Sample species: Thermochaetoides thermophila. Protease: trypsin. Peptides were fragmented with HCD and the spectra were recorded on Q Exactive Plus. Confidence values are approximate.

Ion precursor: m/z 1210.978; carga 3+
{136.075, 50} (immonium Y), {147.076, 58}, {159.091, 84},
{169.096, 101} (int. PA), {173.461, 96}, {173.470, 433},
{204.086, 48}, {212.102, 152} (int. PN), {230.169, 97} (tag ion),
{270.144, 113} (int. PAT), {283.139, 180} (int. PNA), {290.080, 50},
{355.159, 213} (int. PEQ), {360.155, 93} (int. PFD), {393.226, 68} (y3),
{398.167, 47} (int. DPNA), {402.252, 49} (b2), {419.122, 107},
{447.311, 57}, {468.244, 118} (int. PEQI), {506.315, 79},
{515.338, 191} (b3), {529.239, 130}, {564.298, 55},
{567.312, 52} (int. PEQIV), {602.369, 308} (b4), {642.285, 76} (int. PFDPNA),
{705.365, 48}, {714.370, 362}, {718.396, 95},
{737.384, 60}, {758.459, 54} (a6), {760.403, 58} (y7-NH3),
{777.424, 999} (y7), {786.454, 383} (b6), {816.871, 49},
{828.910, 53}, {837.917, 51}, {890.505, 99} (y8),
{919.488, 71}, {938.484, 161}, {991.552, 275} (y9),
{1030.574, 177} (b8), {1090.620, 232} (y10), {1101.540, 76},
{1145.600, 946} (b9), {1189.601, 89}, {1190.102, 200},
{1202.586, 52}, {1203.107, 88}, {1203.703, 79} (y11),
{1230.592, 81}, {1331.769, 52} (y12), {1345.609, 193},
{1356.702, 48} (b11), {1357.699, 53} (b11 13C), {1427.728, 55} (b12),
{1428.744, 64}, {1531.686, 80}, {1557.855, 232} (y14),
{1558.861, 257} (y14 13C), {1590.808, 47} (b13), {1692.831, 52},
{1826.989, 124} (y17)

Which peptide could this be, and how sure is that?
(tmt)-TALSPSPFDPNAYTLPATPEQIVTIPSSIAFR - very strong, 99%

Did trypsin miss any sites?
No missed cleavages.

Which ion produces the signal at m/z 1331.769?
Ion y12 is the peak at m/z 1331.769: the last 12 residues (QIVTIPSSIAFR), charge 1+.